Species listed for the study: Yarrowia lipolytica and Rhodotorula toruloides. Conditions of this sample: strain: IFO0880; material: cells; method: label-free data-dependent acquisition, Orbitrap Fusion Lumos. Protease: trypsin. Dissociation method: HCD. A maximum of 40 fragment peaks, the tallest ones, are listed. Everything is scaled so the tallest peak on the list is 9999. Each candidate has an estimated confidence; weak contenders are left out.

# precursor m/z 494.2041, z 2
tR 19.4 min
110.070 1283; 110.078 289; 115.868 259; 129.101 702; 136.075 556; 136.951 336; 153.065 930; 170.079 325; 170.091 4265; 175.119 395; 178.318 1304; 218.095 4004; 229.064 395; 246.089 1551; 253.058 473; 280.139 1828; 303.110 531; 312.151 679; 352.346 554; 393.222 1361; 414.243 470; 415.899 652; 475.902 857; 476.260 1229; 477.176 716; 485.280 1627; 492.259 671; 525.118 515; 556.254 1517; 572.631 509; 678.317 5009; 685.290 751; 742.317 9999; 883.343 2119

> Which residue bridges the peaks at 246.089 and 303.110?
With a residue mass of 57.021, glycine (G) matches the gap of 57.021.

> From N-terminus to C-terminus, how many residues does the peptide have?
Residues: 8.

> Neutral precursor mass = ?
986.394 Da [(m/z − 1.00728) × 2].

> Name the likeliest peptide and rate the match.
NMGEYM(+15.99)AR
Match confidence: 0.99

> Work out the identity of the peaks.
136.075 [imm(Y)], 175.119 [y1], 218.095 [a2], 229.064 [b2-17], 246.089 [b2], 303.110 [b3], 556.254 [y4], 678.317 [y6-64], 685.290 [y5], 742.317 [y6]

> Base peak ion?
m/z 742.317, ion y6, the last 6 residues (GEYMAR), charge 1+.

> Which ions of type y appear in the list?
y1, y4, y5 and y6.

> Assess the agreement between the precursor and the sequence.
The error is -1.4 ppm relative to the theoretical m/z of 494.2048.

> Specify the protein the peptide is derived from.
DEAD/DEAH box helicase (AAT19DRAFT_8680, A0A2T0AHZ2, Rhodotorula toruloides), residues 970 to 977; it is shared, with other genes numbering 3.